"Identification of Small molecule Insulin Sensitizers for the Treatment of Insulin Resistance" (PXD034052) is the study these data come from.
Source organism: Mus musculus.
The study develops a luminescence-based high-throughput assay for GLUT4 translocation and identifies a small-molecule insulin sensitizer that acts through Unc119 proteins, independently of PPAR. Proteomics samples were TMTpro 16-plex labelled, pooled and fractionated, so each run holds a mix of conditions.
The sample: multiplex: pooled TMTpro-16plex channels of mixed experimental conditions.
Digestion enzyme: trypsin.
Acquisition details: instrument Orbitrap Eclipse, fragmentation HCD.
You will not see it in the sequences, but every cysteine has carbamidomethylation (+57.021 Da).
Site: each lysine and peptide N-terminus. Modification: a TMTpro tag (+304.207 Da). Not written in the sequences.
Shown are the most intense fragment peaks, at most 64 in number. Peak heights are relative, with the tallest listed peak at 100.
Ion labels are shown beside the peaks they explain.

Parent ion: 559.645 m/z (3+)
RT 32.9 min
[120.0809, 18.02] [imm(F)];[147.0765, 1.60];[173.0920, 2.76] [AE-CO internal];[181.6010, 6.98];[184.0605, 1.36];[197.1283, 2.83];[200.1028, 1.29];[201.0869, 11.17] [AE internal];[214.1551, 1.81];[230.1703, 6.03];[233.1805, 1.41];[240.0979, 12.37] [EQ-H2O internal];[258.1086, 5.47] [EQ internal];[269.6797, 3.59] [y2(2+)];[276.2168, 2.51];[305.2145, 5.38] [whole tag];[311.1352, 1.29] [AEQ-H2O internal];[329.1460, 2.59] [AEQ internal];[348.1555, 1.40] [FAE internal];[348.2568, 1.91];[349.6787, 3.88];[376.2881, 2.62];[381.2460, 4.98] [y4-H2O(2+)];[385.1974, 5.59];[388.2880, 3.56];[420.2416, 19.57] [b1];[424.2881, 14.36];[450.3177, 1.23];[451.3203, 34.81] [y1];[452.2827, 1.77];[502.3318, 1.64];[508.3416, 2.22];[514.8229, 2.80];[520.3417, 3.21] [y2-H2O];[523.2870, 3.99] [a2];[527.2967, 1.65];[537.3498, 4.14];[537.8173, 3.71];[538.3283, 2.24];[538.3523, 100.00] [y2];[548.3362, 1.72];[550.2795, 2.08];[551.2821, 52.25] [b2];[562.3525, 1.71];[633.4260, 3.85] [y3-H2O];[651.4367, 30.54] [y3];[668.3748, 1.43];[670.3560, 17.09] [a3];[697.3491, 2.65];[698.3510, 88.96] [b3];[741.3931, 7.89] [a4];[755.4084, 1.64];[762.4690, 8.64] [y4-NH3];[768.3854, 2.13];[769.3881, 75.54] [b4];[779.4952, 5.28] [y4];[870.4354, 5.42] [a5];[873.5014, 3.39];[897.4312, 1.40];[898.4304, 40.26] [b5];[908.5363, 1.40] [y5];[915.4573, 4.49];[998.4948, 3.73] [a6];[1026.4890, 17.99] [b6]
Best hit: DMFAEQLSK
How sure: 99%
Modified residues: only the fixed ones | Molecular formula: C62[13C]14H123N13[15N]4O22S | Theoretical neutral mass: 1675.9100 Da | Source protein: A kinase anchor protein 11 (Akap11, E9Q777) | Position in protein: 928-936